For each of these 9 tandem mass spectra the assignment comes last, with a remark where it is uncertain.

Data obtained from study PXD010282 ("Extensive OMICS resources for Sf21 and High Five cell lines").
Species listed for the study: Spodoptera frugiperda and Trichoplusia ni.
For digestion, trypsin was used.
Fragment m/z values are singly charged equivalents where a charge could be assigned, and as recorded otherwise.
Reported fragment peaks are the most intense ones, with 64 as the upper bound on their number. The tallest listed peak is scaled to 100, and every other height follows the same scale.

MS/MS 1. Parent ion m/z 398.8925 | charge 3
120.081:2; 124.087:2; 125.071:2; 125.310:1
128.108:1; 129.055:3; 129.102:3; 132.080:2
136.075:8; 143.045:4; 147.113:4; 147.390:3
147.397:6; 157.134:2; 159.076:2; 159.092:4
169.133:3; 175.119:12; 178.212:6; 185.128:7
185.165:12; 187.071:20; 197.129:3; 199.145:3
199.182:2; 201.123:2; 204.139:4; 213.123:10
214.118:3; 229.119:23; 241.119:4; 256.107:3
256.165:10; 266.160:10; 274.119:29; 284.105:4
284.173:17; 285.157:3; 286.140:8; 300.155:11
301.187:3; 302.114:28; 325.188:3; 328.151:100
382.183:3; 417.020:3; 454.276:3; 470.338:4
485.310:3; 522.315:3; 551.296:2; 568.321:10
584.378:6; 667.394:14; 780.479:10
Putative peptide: unidentified

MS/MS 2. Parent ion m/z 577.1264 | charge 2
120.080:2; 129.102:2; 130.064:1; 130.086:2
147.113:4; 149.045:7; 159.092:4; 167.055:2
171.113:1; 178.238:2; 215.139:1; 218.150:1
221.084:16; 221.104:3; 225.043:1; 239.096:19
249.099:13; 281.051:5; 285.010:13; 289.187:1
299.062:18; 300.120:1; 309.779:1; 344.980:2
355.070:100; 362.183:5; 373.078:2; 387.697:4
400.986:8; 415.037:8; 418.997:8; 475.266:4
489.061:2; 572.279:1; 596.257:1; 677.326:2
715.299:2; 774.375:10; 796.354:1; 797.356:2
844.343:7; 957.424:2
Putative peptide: no reliable match

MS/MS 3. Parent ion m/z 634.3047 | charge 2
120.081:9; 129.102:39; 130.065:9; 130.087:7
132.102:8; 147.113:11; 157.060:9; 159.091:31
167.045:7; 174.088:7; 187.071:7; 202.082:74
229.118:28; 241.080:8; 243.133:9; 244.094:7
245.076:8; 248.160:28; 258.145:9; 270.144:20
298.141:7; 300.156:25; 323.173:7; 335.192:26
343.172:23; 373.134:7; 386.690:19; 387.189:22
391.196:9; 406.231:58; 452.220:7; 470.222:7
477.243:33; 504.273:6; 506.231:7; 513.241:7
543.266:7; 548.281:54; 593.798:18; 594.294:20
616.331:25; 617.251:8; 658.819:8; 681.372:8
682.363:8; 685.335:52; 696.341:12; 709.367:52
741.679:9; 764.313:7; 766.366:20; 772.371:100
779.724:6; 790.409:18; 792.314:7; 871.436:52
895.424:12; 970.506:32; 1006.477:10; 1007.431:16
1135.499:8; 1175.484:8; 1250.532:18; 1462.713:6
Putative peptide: unknown

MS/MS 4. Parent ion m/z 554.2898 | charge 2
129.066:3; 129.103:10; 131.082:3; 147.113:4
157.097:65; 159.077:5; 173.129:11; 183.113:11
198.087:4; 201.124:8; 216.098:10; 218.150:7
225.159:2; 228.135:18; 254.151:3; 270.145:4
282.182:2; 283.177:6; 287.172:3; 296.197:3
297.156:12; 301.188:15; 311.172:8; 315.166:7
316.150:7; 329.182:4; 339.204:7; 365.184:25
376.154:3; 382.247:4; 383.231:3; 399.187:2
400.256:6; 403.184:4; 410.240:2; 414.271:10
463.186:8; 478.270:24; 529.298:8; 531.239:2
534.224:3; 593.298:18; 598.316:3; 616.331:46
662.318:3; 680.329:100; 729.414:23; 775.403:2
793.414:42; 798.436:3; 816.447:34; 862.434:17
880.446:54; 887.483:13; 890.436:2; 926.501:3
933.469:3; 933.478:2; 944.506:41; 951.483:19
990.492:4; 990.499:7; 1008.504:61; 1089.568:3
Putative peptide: unknown

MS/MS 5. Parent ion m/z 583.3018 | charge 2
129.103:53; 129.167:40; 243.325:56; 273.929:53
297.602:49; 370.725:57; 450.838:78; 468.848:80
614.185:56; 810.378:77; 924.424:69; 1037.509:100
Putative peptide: KLNYENTQR
Estimated confidence: 90%
Theoretical neutral mass: 1164.5887 Da | Precursor error: +0.3 ppm | Bonds covered: 3 of 8
Peaks accounted for: 810.38: y6+, 924.42: y7+, 1037.51: y8+

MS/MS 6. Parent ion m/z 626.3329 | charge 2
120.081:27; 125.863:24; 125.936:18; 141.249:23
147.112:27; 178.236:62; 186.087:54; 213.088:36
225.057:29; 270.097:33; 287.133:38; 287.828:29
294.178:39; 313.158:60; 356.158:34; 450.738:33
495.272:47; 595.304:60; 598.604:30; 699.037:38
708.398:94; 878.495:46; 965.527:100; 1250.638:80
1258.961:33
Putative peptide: no peptide assigned

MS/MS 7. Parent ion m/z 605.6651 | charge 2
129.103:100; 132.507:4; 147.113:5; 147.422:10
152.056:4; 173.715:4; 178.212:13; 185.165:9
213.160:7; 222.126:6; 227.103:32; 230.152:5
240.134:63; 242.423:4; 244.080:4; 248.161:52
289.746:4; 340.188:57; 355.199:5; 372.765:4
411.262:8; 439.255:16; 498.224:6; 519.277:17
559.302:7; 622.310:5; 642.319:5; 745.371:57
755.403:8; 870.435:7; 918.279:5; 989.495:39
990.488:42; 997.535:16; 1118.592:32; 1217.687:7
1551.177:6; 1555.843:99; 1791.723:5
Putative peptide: unknown

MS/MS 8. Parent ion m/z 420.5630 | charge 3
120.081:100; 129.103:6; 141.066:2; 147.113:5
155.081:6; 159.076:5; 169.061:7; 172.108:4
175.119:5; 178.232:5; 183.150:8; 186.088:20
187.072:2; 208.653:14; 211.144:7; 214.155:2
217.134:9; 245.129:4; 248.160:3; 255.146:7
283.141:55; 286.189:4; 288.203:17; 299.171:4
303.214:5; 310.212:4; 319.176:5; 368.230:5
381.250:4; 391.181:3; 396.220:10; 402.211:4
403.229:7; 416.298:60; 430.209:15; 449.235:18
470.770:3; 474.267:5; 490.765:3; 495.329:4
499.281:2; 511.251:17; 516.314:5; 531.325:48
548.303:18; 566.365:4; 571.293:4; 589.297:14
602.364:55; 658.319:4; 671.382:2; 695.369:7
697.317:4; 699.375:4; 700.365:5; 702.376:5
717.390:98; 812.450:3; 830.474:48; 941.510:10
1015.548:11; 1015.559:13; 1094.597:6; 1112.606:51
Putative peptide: WKDDIKEVAR
Estimated confidence: 15%
Runners-up: WKDIDKEVAR (10%); anything else (75%)
The order of two neighbouring residues is in doubt.
Peaks accounted for for the leading candidate: 175.12: y1+, 474.27: y4+, 602.36: y5+, 830.47: y7+, 430.21: b3+, 658.32: b5+, 402.21: a3+

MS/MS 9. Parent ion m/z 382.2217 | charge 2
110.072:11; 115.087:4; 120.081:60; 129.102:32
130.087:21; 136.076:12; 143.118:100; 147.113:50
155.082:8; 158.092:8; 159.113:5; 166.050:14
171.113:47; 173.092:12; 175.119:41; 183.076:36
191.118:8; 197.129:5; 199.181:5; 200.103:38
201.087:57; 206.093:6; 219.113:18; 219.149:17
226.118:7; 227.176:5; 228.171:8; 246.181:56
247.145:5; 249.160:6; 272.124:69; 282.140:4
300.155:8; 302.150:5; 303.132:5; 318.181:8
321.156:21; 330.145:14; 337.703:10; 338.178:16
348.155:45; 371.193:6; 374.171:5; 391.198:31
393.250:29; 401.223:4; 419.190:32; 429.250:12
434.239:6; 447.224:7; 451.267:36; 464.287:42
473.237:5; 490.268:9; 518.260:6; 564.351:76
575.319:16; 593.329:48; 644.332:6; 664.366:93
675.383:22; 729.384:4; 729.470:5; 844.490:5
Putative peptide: VAEAFVK
Estimated confidence: 95%
Theoretical neutral mass: 762.4276 Da | Precursor error: +1.6 ppm | Bonds covered: 6 of 6
Peaks accounted for: 147.11: y1+, 246.18: y2+, 393.25: y3+, 464.29: y4+, 593.33: y5+, 664.37: y6+, 171.11: b2+, 300.16: b3+, 371.19: b4+, 518.26: b5+, 129.10: y1-H2O+, 130.09: y1-NH3+, 228.17: y2-H2O+, 575.32: y5-H2O+, 143.12: a2+, 490.27: a5+, 173.09: internal AE-CO, 183.08: internal AE-H2O, 191.12: internal AF-CO, 201.09: internal AE, 219.11: internal AF, 219.15: internal FV-CO, 247.15: internal FV, 272.12: internal AEA, 318.18: internal AFV, 330.15: internal EAF-H2O, 348.16: internal EAF, 419.19: internal AEAF, 447.22: internal EAFV, 120.08: immonium F